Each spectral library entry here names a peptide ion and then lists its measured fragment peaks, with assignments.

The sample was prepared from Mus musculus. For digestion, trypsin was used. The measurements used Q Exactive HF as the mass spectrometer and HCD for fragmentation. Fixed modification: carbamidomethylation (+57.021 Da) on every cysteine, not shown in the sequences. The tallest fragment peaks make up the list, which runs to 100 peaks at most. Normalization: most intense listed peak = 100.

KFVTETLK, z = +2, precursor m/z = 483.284
• 120.081	15 [imm F]
• 129.065	1
• 129.102	100 [y1-18]
• 130.086	25 [y1-17]
• 136.075	4
• 143.117	21
• 145.097	4
• 147.112	29 [y1]
• 155.092	1
• 171.112	7
• 173.091	1
• 173.128	2
• 175.118	10
• 182.128	1
• 183.112	6
• 183.148	4
• 185.091	1
• 185.164	5
• 187.143	4
• 193.108	2
• 195.088	2
• 197.127	2
• 200.138	4
• 201.122	4
• 203.101	1
• 213.086	3
• 213.159	1
• 215.137	2
• 219.149	5
• 222.102	2
• 222.127	4
• 231.096	6
• 231.149	12
• 239.113	5
• 242.152	1
• 242.184	2 [y2-18]
• 244.165	2
• 247.143	4
• 249.098	1
• 254.148	2
• 255.144	2
• 258.159	5 [b2-18]
• 259.142	6 [b2-17]
• 260.196	9 [y2]
• 269.106	1
• 270.190	2
• 272.162	1
• 276.169	5 [b2]
• 294.179	2
• 297.190	3
• 301.186	1
• 304.982	2
• 313.184	1
• 314.133	9 [int TET-18]
• 330.178	1 [int FVT-18]
• 332.142	8 [int TET]
• 348.189	3 [int FVT]
• 357.226	4 [b3-18]
• 358.211	2 [b3-17]
• 361.242	13 [y3]
• 375.236	2 [b3]
• 384.269	6
• 398.246	1
• 413.202	4
• 427.218	4
• 428.246	1
• 431.214	5 [int VTET]
• 440.236	1
• 445.230	1 [int TETL]
• 449.229	1
• 460.147	2
• 472.272	2 [y4-18]
• 474.771	3 [precursor-17^2]
• 477.227	2
• 490.282	4 [y4]
• 513.276	10
• 526.287	1
• 530.300	1
• 560.268	4
• 569.278	4
• 578.278	2
• 591.332	19 [y5]
• 605.326	1 [b5]
• 623.309	9
• 651.362	1
• 673.353	2
• 682.359	1
• 683.360	1
• 688.362	4 [b6-18]
• 690.400	33 [y6]
• 694.346	4
• 696.398	1
• 699.408	1
• 706.372	4 [b6]
• 739.435	1
• 795.392	6
• 796.432	1
• 819.452	2 [b7]
• 837.466	35 [y7]
• 995.544	5
Confidence: 0.99

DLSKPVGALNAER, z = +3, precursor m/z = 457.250
• 120.080	38
• 129.066	6 [int GA]
• 129.102	60 [int VG-28]
• 129.113	2 [imm R]
• 130.086	9
• 136.075	12
• 138.091	4
• 141.066	3
• 141.102	9
• 143.117	10
• 147.112	13
• 155.081	2
• 155.117	2
• 156.101	6
• 157.096	2 [int VG]
• 157.133	15 [int AL-28]
• 158.092	12 [y1-17]
• 159.091	2
• 169.132	27 [int PV-28]
• 171.112	7
• 173.091	6 [int AE-28]
• 173.127	2
• 175.118	47 [y1]
• 183.112	12
• 184.096	4
• 185.128	5 [int AL]
• 186.087	6 [int NA]
• 197.128	14 [int PV]
• 198.124	5 [int SK-18]
• 199.180	2
• 200.102	3
• 201.087	7 [int AE]
• 201.122	100 [a2]
• 215.138	3
• 216.133	16 [int SK]
• 226.119	3
• 228.096	5
• 228.133	5 [int LN]
• 229.117	13 [b2]
• 234.143	2
• 248.158	3
• 254.148	9 [int PVG]
• 269.123	5
• 271.177	2
• 272.170	2
• 275.168	7
• 283.141	6
• 286.149	4 [y2-18]
• 287.133	5 [y2-17]
• 288.202	2
• 297.190	5
• 304.159	9 [y2]
• 304.970	2
• 315.129	2 [int NAE]
• 325.182	14
• 337.222	2
• 340.159	2
• 358.169	4 [y3-17]
• 375.196	24 [y3]
• 382.242	4 [int KPVG]
• 384.259	5
• 400.263	2
• 408.260	2
• 418.684	2
• 427.689	6
• 433.695	2
• 442.700	4
• 448.697	6
• 451.263	2
• 453.281	9
• 454.089	2
• 455.181	2
• 461.249	3
• 463.755	6 [y9^2]
• 469.275	2
• 472.212	20 [y4-17]
• 489.157	2
• 489.239	76 [y4]
• 500.205	12
• 516.291	7
• 522.300	8
• 523.291	5
• 540.308	8
• 585.298	4 [y5-17]
• 600.368	2
• 602.322	24 [y5]
• 615.379	2
• 631.314	8
• 673.364	4 [y6]
• 697.379	6 [b7]
• 713.357	6 [y7-17]
• 716.382	2
• 730.383	36 [y7]
• 744.396	8
• 750.410	2 [b8-18]
• 768.424	9 [b8]
• 816.452	2
• 829.448	8 [y8]
• 909.475	4 [y9-17]
• 926.500	28 [y9]
Confidence: 0.99